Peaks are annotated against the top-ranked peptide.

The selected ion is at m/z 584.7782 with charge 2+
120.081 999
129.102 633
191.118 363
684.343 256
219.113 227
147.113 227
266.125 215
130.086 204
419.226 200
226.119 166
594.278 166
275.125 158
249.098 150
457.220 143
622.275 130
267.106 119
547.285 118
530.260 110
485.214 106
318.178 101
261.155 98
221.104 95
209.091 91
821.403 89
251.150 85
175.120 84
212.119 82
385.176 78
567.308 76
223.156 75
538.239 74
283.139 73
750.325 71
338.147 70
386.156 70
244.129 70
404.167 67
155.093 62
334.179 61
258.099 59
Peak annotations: y1 (147.113); y2 (261.155); y3 (318.178); y4 (419.226); y5 (547.285); y6 (684.343); y7 (821.403); b2 (219.113); b4 (485.214); b5 (622.275); y1-H2O (129.102); y1-NH3 (130.086); y2-NH3 (244.129); y5-NH3 (530.260); a2 (191.118); a4 (457.220); a5 (594.278); int. HQ (266.125); int. HH (275.125); int. AEH (338.147); int. EHH-H2O (386.156); int. EHH (404.167); imm F (120.081)
Putative peptide: FAEHHQTGNK, 99%
Formula: C50H73N17O16
Precursor error: -0.2 ppm
Matched intensity: 76%
Bonds covered: 8 of 9
Source protein: Glutamine--tRNA ligase (glnS, B4EV71)
Organism: Proteus mirabilis
Neutral mass: 1167.542 Da

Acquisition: The study covers Candida albicans and Proteus mirabilis HI4320. Experimental condition: strain: HI4320; medium: KBM cell culture medium; treatment: none (unconditioned medium); time: 5 h. Proteolysis: trypsin. Instrument for these spectra: Q Exactive HF.